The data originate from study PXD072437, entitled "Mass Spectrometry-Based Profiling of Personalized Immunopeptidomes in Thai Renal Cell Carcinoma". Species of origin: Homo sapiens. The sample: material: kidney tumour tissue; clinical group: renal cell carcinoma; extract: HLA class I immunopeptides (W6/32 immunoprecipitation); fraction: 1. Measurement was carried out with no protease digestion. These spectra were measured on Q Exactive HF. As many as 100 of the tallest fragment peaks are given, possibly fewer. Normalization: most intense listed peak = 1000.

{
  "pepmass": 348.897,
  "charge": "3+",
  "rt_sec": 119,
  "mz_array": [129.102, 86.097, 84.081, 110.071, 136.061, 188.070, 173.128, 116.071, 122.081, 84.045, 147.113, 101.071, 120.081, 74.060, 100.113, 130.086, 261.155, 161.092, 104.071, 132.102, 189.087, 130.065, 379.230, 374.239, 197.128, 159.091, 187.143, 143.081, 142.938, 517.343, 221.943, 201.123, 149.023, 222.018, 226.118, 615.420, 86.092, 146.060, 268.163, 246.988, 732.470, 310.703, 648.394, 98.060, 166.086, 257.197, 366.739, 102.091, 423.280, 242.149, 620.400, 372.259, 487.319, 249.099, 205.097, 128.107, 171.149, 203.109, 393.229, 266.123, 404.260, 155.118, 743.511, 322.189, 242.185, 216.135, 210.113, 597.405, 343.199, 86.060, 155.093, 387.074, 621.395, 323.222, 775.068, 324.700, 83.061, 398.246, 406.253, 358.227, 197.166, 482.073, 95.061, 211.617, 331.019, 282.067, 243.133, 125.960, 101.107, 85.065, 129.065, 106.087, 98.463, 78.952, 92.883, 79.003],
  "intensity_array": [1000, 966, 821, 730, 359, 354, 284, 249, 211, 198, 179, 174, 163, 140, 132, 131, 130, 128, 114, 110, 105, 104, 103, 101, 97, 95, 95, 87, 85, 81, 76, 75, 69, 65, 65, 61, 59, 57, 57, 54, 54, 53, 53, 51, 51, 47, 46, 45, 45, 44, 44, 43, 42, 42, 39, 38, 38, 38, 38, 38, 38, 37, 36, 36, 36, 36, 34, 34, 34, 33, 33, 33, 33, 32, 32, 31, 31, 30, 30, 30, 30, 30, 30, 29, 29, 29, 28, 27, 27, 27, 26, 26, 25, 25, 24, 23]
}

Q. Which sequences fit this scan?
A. STLKKLLNK
Match confidence: secure

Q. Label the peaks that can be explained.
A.
147.113  y(1) +K
74.060  y(1)++
261.155  y(2) +N
374.239  y(3) +L
487.319  y(4) +L
615.420  y(5) +K
743.511  y(6) +K
372.259  y(6)++
189.087  b(2) +ST
129.102  y(1)-H2O
130.086  y(1)-NH3
161.092  a(2)
84.081  Imm-K-NH3
86.097  Imm-L/I
101.107  Imm-K

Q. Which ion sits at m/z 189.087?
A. m/z 189.087 represents b(2), namely the first 2 residues (ST), charge 1+.

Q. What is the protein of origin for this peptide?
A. Choline transporter-like protein 2 (SLC44A2, Q8IWA5), residues 690 to 698.

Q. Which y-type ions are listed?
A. y1, y2, y3, y4, y5 and y6.